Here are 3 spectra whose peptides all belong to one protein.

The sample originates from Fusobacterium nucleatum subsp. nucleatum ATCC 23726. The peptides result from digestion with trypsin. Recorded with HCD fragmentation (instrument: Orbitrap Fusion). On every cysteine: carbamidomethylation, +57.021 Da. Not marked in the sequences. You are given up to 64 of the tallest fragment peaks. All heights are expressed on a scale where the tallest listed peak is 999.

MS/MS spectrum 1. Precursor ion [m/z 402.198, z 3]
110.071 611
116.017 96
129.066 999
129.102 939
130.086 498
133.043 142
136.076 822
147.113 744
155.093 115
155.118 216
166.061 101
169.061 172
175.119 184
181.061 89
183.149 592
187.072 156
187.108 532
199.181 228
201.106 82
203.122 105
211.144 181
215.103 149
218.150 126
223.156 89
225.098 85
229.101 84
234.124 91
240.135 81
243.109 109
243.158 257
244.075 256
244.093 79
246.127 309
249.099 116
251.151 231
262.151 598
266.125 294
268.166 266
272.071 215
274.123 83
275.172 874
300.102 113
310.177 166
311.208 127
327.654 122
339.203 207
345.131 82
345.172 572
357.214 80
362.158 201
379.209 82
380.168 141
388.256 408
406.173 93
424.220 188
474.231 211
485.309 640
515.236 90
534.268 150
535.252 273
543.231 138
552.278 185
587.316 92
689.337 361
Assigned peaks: 147.113: y1 | 310.177: y2 | 424.220: y3 | 552.278: y4 | 689.337: y5 | 345.172: y5 2+ | 129.102: y1-H2O | 130.086: y1-NH3 | 534.268: y4-H2O | 535.252: y4-NH3 | 272.071: b2-H2O | 379.209: int. IHQ | 380.168: int. HQN | 406.173: int. QNY | 543.231: int. HQNY | 110.071: Imm-H | 133.043: Imm-C(cam) | 136.076: Imm-Y
Match: ECLIHQNYK [very strong]

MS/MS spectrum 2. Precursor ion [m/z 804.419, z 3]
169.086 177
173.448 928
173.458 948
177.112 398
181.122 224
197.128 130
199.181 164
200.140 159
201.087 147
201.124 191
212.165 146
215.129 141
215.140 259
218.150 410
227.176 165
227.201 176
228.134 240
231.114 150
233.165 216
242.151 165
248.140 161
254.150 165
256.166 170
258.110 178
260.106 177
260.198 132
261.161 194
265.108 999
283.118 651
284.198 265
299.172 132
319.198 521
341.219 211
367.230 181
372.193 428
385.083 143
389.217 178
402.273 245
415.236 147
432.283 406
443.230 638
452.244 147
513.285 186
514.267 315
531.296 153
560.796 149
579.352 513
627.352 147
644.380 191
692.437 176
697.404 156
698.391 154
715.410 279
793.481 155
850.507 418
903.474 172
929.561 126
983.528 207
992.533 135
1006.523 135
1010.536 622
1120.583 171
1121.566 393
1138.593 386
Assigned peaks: 218.150: y2 | 319.198: y3 | 432.283: y4 | 579.352: y5 | 692.437: y6 | 793.481: y7 | 850.507: y8 | 1010.536: y9 | 1138.593: y10 | 389.217: b3 | 531.296: b5 | 644.380: b6 | 715.410: b7 | 903.474: b9 | 200.140: y2-H2O | 201.124: y2-NH3 | 992.533: y9-H2O | 1120.583: y10-H2O | 1121.566: y10-NH3 | 560.796: y10-H2O 2+ | 372.193: b3-NH3 | 443.230: b4-NH3 | 513.285: b5-H2O | 514.267: b5-NH3 | 627.352: b6-NH3 | 697.404: b7-H2O | 698.391: b7-NH3 | 248.140: a2 | 197.128: int. TI-H2O | 201.087: int. AE | 215.140: int. TI | 233.165: int. FL-CO | 242.151: int. IQ | 256.166: int. LAA | 258.110: int. GAE | 260.106: int. AMG | 261.161: int. FL | 299.172: int. GIQ
Match: QFLAALAMGAEGIQCGTIFLTAK [very strong]

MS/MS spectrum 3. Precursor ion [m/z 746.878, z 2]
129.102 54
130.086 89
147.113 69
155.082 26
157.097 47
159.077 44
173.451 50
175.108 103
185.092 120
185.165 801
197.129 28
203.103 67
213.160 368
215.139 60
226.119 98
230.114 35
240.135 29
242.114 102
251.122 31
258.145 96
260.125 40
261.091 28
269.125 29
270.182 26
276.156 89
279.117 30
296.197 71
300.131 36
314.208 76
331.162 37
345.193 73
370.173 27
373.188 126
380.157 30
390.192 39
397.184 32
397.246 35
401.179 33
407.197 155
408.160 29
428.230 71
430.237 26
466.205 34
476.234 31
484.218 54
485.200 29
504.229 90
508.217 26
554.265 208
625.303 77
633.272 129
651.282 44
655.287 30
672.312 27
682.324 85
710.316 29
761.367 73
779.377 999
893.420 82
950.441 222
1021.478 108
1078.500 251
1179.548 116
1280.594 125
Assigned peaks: 147.113: y1 | 276.156: y2 | 407.197: y3 | 554.265: y4 | 625.303: y5 | 682.324: y6 | 779.377: y7 | 390.192: y7 2+ | 893.420: y8 | 950.441: y9 | 1021.478: y10 | 1078.500: y11 | 1179.548: y12 | 1280.594: y13 | 213.160: b2 | 314.208: b3 | 129.102: y1-H2O | 130.086: y1-NH3 | 258.145: y2-H2O | 761.367: y7-H2O | 296.197: b3-H2O | 397.246: b4-H2O | 185.165: a2 | 155.082: int. PG | 159.077: int. TG | 175.108: int. TT-CO | 185.092: int. TT-H2O | 197.129: int. IT-H2O | 203.103: int. TT | 215.139: int. IT | 226.119: int. PGA | 230.114: int. TGA | 242.114: int. TTG-H2O | 251.122: int. FM-CO | 260.125: int. TTG | 261.091: int. ME | 269.125: int. GNP | 279.117: int. FM | 300.131: int. GAGN | 331.162: int. TTGA | 373.188: int. PGAF | 408.160: int. FME | 504.229: int. PGAFM | 633.272: int. PGAFME
Match: VITTGAGNPGAFMEK [very strong]

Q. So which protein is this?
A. Putative enoyl-[acyl-carrier-protein] reductase II (fabI, D5RC53).

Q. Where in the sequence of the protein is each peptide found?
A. VITTGAGNPGAFMEK (92-106), QFLAALAMGAEGIQCGTIFLTAK (177-199), ECLIHQNYK (200-208).

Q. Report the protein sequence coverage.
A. covered=47; length=318 residues; coverage=15%